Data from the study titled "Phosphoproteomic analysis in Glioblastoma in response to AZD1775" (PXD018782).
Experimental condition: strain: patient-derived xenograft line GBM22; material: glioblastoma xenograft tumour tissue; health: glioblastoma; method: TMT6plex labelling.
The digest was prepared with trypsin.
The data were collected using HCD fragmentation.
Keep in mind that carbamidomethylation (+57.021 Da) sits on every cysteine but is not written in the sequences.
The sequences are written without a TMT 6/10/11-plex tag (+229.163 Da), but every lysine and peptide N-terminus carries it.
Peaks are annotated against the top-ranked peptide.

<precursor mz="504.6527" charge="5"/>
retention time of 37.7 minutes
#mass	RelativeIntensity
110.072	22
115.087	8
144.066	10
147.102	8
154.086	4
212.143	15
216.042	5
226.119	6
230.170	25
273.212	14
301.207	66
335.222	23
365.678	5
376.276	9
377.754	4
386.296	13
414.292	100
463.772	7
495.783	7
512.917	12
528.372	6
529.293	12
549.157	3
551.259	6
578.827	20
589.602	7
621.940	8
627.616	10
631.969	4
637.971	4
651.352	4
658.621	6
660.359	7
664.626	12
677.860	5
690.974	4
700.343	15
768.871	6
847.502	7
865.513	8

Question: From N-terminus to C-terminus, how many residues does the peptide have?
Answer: 16 residues long.

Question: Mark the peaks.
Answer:
  376.276 y1
  335.222 y3^2+
  463.772 y5^2+
  529.293 y6^2+
  578.827 y7^2+
  700.343 y8^2+
  768.871 y9^2+
  512.917 y9^3+
  551.259 y10^3+
  589.602 y11^3+
  627.616 y12^3+
  301.207 b1
  414.292 b2
  273.212 a1
  386.296 a2
  226.119 PQ internal
  110.072 imm H
  216.042 imm Y(ph)
  230.170 intact tag

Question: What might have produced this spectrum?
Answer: ALPQNDDHY(+79.97)VMQEHRK
Conf.: high, 99%
Lower-ranked matches: -

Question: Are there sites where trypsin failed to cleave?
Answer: The chain stayed uncut after R15, which makes 1.

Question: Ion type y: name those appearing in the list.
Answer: y1, y3, y5, y6, y7, y8, y9, y10, y11 and y12.